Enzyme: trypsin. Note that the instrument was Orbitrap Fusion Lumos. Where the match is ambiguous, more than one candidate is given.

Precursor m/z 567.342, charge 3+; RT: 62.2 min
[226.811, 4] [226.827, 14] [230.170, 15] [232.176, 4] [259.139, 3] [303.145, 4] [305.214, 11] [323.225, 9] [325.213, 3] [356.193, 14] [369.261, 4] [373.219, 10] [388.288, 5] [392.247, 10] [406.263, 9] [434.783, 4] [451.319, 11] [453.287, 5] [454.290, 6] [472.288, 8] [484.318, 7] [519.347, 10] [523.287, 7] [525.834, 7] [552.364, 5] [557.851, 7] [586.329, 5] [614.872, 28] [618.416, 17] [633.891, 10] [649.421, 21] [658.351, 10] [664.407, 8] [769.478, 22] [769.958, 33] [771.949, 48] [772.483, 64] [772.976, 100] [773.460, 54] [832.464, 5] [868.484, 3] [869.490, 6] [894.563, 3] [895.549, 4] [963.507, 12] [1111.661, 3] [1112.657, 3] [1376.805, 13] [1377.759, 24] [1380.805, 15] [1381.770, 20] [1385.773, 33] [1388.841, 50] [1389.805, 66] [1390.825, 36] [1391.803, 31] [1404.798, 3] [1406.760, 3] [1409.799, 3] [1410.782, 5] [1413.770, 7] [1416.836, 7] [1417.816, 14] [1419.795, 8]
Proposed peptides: {"(+304.21)-K(+304.21)MVFNVPTR": "highly likely, 90%"}
Molecular formula: C65[13C]14H132N16[15N]4O18S
Calculated monoisotopic mass: 1699.0100 Da
Intensity explained: 13%
Bonds covered: 6 of 8
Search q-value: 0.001
Stretches of unproven order: P7-R9
Labelled peaks: 373.219 is y3 | 472.288 is y4 | 586.329 is y5 | 832.464 is y7 | 963.507 is y8 | 369.261 is b1^2 | 434.783 is b2^2 | 484.318 is b3^2 | 557.851 is b4^2 | 614.872 is b5^2 | 664.407 is b6^2 | 259.139 is y2-17 | 356.193 is y3-17 | 305.214 is cleaved tag